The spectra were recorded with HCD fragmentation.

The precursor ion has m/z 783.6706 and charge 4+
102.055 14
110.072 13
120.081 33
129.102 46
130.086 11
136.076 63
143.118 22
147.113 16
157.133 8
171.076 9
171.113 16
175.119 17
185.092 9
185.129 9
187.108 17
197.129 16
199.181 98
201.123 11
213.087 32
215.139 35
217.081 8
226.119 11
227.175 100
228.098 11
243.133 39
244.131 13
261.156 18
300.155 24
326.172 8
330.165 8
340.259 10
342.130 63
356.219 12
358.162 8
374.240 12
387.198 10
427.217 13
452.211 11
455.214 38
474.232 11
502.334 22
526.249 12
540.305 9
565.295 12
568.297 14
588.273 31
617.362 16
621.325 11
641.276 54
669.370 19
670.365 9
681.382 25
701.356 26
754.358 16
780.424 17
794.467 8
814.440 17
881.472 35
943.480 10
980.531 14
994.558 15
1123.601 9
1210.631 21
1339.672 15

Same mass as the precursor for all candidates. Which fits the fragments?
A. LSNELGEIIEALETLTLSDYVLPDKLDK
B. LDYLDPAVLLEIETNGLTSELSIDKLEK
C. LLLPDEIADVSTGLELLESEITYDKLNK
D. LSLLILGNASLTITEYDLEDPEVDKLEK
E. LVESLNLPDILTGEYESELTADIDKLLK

Chosen: C (LLLPDEIADVSTGLELLESEITYDKLNK). Number of matched b and y ions: 2 for A, 1 for B, 16 for C, 2 for D and 1 for E.

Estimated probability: 99%
Peaks accounted for: Imm-E (102.055) | y1-H2O (129.102) | y1-NH3 (130.086) | Imm-Y (136.076) | y1 (147.113) | a2 (199.181) | b2 (227.175) | y2-NH3 (244.131) | y2 (261.156) | int IAD (300.155) | int LPD (326.172) | int LES (330.165) | b3 (340.259) | int PDE (342.130) | int LEL (356.219) | int DEI (358.162) | y3 (374.240) | int LPDE (455.214) | y4 (502.334) | int PDEIA (526.249) | y5 (617.362) | int PDEIAD (641.276) | b6 (681.382) | y6 (780.424) | b7 (794.467) | y7 (881.472) | b9 (980.531) | y8 (994.558) | y9 (1123.601) | y10 (1210.631) | y11 (1339.672)